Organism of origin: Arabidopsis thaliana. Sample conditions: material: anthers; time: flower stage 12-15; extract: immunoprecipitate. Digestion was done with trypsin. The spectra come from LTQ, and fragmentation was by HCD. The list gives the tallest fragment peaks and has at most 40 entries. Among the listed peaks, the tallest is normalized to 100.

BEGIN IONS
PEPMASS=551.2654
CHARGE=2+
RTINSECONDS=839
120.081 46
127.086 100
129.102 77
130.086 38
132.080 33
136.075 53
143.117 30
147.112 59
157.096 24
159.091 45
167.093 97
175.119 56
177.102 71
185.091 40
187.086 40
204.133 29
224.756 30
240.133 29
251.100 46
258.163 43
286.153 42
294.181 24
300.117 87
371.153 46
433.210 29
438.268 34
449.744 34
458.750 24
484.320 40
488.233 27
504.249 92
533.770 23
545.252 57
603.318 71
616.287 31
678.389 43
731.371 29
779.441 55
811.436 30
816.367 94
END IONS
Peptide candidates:
* (+27.99)-GVDAQVASGGGR (high)
Modified residues: formylation on the N-terminus
Molecular formula: C43H72N16O18
Precursor mass error: -4.4 ppm
Cleavages seen: 7 of 11
Labelled peaks:
504.25 → y6
300.12 → b3
603.32 → y7
175.12 → y1
371.15 → b4
185.09 → b2
433.21 → y5
731.37 → y8
157.10 → a2